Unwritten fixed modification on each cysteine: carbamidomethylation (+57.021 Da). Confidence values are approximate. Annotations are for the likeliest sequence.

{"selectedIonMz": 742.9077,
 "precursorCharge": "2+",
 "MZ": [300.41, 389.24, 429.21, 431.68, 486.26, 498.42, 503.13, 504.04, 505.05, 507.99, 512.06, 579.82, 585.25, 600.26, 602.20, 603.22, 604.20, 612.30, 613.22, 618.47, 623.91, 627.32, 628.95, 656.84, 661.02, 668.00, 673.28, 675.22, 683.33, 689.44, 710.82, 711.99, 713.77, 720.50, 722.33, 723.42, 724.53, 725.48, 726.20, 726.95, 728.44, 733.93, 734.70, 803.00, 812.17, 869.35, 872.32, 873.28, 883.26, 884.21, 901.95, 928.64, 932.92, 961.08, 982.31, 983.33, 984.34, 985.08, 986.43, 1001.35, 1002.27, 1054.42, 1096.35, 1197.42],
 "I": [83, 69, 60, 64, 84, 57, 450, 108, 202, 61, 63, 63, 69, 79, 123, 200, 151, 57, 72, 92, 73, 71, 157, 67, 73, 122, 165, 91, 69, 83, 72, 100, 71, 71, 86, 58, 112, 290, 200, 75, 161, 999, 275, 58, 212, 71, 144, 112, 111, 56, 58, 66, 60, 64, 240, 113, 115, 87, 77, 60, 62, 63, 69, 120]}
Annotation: 503.13 y4; 602.20 y5 +V; 673.28 y6 +A; 872.32 y8 +QA; 613.22 b6; 812.17 b8 +QA; 883.26 b9 +A; 982.31 b10 +V; 1096.35 b11 +N; 1197.42 b12 +T; 726.20 y7-H2O; 733.93 p-H2O(2+); 504.04 y4 M+1; 884.21 b9 M+1; 983.33 b10 M+1
Ranking:
* ADLEALQAAVNTLR - confident, 99%
Mods: none
Monoisotopic mass: 1483.7995 Da
Matched intensity: 41%
Protein match: alpha-amylase (KP509_06G047800, A0A8T2USF4)
Residues: 418-431
Taxon: Ceratopteris richardii
Residues whose order the peaks leave open: A1-L6, Q7-A8, L13-R14

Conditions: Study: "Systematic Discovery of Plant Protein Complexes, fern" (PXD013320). The sample was taken from Ceratopteris richardii. Conditions of this sample: run type: fraction series; material: frond extract; extract: native extract, size exclusion chromatography. Protease for the digest: trypsin. MS instrument: Orbitrap Fusion. Low-resolution MS/MS; allow 0.5 m/z on fragment masses.